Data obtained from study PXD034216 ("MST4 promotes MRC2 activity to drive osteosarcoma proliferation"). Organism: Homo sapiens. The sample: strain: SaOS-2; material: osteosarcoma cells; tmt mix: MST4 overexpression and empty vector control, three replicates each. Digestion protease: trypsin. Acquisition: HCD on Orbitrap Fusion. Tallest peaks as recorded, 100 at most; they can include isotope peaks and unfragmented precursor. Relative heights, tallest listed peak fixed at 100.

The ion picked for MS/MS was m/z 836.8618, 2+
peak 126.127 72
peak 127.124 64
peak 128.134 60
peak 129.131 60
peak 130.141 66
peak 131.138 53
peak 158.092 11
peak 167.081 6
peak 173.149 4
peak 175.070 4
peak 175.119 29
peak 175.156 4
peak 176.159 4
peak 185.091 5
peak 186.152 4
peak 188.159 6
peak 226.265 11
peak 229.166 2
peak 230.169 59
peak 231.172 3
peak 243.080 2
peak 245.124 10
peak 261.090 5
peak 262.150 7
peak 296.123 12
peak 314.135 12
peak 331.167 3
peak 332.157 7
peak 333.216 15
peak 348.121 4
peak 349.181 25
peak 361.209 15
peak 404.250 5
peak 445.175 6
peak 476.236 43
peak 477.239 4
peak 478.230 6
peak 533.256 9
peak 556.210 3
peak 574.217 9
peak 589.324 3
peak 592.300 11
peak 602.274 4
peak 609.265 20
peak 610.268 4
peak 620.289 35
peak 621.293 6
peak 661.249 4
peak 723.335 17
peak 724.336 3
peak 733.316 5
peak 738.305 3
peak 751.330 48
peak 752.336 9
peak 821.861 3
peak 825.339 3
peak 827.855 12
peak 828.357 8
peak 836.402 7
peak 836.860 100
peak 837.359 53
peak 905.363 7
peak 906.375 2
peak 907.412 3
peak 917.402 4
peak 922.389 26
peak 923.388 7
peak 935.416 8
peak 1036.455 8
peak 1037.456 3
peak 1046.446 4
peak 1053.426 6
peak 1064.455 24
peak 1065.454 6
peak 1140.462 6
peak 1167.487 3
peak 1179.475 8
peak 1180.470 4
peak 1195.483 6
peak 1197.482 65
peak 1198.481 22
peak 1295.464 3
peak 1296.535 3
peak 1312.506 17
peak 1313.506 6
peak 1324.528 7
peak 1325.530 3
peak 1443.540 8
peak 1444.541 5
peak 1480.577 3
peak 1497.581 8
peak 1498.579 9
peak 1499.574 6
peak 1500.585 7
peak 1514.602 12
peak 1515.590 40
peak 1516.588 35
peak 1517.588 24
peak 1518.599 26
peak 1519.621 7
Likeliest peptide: [TMT6plex]-MDGSMPSEMESSR (confidence 0.99)
PTMs: a TMT 6/10/11-plex tag on the N-terminus | Chemical formula: C62[13C]4H110N17[15N]O26S3 | Calculated monoisotopic mass: 1671.7105 Da | Share of listed intensity explained: 85% | Bonds covered: 12 of 12 | Precursor neutral mass: 1671.709 Da | Order not shown by the fragments: none
Interpreted peaks: 175.119 y1 | 262.150 y2 | 349.181 y3 | 478.230 y4 | 609.265 y5 | 738.305 y6 | 825.339 y7 | 922.389 y8 | 1053.426 y9 | 1140.462 y10 | 1197.482 y11 | 1312.506 y12 | 361.209 b1 | 476.236 b2 | 533.256 b3 | 620.289 b4 | 751.330 b5 | 935.416 b7 | 1064.455 b8 | 1195.483 b9 | 1324.528 b10 | 1498.579 b12 | 158.092 y1-NH3 | 245.124 y2-NH3 | 331.167 y3-H2O | 332.157 y3-NH3 | 905.363 y8-NH3 | 1179.475 y11-H2O | 1295.464 y12-NH3 | 602.274 b4-H2O | 733.316 b5-H2O | 917.402 b7-H2O | 1046.446 b8-H2O | 1480.577 b12-H2O | 333.216 a1 | 723.335 a5 | 907.412 a7 | 1036.455 a8 | 1296.535 a10 | 827.855 p-H2O++ | 836.860 p++ | 167.081 internal PS-H2O | 175.070 internal SS | 185.091 internal PS | 243.080 internal EM-H2O | 261.090 internal EM | 296.123 internal PSE-H2O | 314.135 internal PSE | 348.121 internal SEM | 445.175 internal MPSE | 574.217 internal PSEME | 661.249 internal PSEMES | 230.169 whole tag | 126.127 reporter | 127.124 reporter | 128.134 reporter | 129.131 reporter | 130.141 reporter | 131.138 reporter | 231.172 whole tag iso1 | 477.239 b2 iso1 | 610.268 y5 iso1 | 621.293 b4 iso1 | 724.336 a5 iso1 | 752.336 b5 iso1 | 828.357 p-H2O++ iso1 | 837.359 p++ iso1 | 906.375 y8-NH3 iso1 | 923.388 y8 iso1 | 1037.456 a8 iso1 | 1065.454 b8 iso1 | 1180.470 y11-H2O iso1 | 1198.481 y11 iso1 | 1313.506 y12 iso1 | 1325.530 b10 iso1 | 1499.574 b12 iso1 | 1500.585 b12 iso2